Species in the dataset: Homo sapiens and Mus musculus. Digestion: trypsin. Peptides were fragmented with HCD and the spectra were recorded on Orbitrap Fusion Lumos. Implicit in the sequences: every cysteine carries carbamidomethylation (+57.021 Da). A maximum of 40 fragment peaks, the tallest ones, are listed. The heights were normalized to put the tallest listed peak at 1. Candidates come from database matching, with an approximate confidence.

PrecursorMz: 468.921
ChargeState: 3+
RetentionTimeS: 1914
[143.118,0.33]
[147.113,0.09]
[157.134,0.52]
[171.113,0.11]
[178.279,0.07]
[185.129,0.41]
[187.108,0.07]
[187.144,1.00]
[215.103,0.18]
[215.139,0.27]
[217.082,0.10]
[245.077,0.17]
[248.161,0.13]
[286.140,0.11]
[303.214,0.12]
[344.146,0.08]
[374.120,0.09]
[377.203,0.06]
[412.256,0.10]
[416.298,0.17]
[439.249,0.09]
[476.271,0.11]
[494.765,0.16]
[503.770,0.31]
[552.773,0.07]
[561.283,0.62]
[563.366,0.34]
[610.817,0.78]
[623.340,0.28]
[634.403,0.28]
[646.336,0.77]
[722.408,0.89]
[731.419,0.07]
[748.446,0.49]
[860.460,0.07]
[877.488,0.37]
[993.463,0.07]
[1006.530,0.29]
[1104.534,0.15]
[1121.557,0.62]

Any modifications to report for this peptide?
No modification to report.

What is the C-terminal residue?
Lysine, written K.

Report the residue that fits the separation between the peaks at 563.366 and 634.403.
Difference 71.037, in line with alanine (A) (residue mass 71.037).

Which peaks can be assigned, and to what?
[(147.113, "y1"), (303.214, "y2"), (416.298, "y3"), (563.366, "y4"), (634.403, "y5"), (748.446, "y6"), (877.488, "y7"), (439.249, "y7 2+"), (1006.530, "y8"), (503.770, "y8 2+"), (1121.557, "y9"), (561.283, "y9 2+"), (610.817, "y10 2+"), (646.336, "y11 2+"), (185.129, "b2"), (731.419, "y6-NH3"), (860.460, "y7-NH3"), (494.765, "y8-H2O 2+"), (1104.534, "y9-NH3"), (552.773, "y9-NH3 2+"), (157.134, "a2"), (143.118, "int AV-CO"), (171.113, "int AV"), (187.108, "int VD-CO"), (215.103, "int VD"), (217.082, "int DE-CO"), (245.077, "int DE"), (286.140, "int AVD"), (344.146, "int VDE"), (374.120, "int DEE")]

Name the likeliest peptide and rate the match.
IAVDEENAFLRK
Match confidence: 99%
Alternatives: -
Further peaks fit a co-eluting peptide: TIVFVETK (2+, m/z 468.77): b2 215.139, y2 248.161, y3 377.203, y4 476.271, y5 623.340, y6 722.408